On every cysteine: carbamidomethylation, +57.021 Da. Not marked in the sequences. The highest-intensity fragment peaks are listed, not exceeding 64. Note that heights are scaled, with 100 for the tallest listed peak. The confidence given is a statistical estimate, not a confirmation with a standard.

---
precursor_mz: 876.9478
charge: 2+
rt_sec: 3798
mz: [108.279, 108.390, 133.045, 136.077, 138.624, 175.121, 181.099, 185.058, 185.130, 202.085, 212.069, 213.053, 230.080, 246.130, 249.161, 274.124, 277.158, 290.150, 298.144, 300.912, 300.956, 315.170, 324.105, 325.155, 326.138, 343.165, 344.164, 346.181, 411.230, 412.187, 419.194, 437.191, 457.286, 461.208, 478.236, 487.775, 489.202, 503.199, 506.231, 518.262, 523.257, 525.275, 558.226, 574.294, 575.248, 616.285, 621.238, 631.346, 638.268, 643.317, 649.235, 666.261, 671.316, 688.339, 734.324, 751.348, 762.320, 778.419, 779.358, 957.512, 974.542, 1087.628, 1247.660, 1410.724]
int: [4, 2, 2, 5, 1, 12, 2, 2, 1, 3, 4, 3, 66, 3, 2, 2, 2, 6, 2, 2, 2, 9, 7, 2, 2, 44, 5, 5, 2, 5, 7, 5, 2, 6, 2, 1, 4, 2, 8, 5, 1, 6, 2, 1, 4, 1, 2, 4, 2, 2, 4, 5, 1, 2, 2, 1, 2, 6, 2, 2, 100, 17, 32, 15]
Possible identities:
1. DNLYCIPVFLVEDR - firm
Mods: only the fixed ones | Chemical formula: C79H121N19O24S | Calculated monoisotopic mass: 1751.8553 Da | Precursor error: +14.7 ppm | Cleavages seen: 11 of 13 | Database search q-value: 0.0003 | From protein: Uncharacterized protein (RAK27_03015, A0AAW9JY48) | Position in protein: 203-216 | Organism: Carnobacterium maltaromaticum | Measured neutral mass: 1751.881 Da | Order taken from the database: D1-N2, P7-V8
Peak annotations: y1 (175.121) | y2 (290.150) | y3 (419.194) | y4 (518.262) | y5 (631.346) | y6 (778.419) | y8 (974.542) | y8 2+ (487.775) | y9 (1087.628) | y10 (1247.660) | y11 (1410.724) | b2 (230.080) | b3 (343.165) | b4 (506.231) | b5 (666.261) | y8-NH3 (957.512) | b2-H2O (212.069) | b2-NH3 (213.053) | b3-H2O (325.155) | b3-NH3 (326.138) | b4-NH3 (489.202) | b5-NH3 (649.235) | b6-NH3 (762.320) | a2 (202.085) | a3 (315.170) | a4 (478.236) | a5 (638.268) | int(CI-CO) (246.130) | int(LY-CO) (249.161) | int(CI) (274.124) | int(LY) (277.158) | int(YC) (324.105) | int(LYC) (437.191) | int(IPVF) (457.286) | immonium C(cam) (133.045) | immonium Y (136.077)

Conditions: Conditions of this sample: material: bacterial cells; medium: meat simulation medium; time: exponential growth phase. Digestion was done with trypsin. Which instrument and fragmentation? Q Exactive HF-X and HCD.